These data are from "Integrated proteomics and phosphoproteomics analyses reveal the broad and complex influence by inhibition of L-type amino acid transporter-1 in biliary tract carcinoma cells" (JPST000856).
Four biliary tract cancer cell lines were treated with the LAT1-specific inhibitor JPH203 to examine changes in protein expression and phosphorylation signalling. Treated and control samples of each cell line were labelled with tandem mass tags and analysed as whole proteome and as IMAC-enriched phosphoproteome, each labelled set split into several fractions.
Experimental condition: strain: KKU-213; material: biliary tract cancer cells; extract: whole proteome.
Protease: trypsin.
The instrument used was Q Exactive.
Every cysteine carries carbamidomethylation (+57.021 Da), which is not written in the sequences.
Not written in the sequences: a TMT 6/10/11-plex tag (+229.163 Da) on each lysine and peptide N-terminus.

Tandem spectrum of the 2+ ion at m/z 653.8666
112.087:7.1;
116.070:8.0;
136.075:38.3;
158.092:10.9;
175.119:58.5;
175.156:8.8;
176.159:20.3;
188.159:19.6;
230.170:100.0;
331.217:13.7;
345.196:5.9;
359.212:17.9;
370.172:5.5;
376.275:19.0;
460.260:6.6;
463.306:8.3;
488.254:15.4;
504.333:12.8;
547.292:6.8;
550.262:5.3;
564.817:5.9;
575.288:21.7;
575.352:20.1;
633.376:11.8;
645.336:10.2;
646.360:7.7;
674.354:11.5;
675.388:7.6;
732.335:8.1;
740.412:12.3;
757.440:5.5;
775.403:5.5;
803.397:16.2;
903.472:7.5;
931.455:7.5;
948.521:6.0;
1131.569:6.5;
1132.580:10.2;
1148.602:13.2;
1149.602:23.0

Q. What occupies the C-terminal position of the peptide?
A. K = lysine.

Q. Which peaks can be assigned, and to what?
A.
- y1+ +K, 376.28
- y2+ +Q, 504.33
- y3+ +E, 633.38
- y6+ +ESV, 948.52
- b1+ +E, 359.21
- b2+ +E, 488.25
- b3+ +S, 575.29
- b4+ +V, 674.35
- b5+ +E, 803.40
- b6+ +Q, 931.46
- a1+, 331.22
- a2+, 460.26
- a3+, 547.29
- a4+, 646.36
- a5+, 775.40
- tag ion, 230.17

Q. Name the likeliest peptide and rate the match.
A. EESVEQK - high, 99%

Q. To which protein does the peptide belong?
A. Nucleosome-remodeling factor subunit BPTF (BPTF, Q12830), residues 2722 to 2728.

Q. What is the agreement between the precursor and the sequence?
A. Against the calculated m/z of 653.8664, the error is +0.3 ppm.

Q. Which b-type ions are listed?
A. b1, b2, b3, b4, b5 and b6.